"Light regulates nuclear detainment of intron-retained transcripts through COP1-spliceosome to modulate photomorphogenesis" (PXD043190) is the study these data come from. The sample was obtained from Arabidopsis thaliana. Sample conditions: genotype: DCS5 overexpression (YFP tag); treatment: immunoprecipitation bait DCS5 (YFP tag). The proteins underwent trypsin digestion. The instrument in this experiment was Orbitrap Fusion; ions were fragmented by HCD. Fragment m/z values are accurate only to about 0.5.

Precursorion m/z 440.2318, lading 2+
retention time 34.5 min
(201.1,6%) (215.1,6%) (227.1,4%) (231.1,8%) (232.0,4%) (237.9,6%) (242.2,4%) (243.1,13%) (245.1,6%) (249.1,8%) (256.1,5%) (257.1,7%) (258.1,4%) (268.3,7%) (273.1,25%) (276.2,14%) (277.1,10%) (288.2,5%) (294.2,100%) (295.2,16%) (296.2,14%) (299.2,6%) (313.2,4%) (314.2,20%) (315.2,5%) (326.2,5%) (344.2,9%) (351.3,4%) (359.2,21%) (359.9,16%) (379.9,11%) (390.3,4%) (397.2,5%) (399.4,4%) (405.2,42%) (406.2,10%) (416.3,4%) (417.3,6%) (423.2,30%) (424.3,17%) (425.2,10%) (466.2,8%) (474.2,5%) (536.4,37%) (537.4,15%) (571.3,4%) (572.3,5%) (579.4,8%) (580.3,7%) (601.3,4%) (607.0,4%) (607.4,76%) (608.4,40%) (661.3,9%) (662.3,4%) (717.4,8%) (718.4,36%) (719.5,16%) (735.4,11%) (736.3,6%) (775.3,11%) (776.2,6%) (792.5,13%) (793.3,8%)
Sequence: SGQALEFK
Confidence in the match: moderate
Other possibilities: SGQAIEFK [very weak]
Leucine and isoleucine cannot be told apart here.
Peak identities, assuming the first: a3 (245.1), b3-NH3 (256.1), b3 (273.1), y2-H2O (276.2), y2 (294.2), b4-H2O (326.2), b4 (344.2), y3-H2O (405.2), y3 (423.2), y4 (536.4), y4 isotope (537.4), y5 (607.4), y5 isotope (608.4), y6-H2O (717.4), y6-NH3 (718.4), y6-NH3 isotope (719.5), y6 (735.4), y6 isotope (736.3), y7 (792.5), y7 isotope (793.3)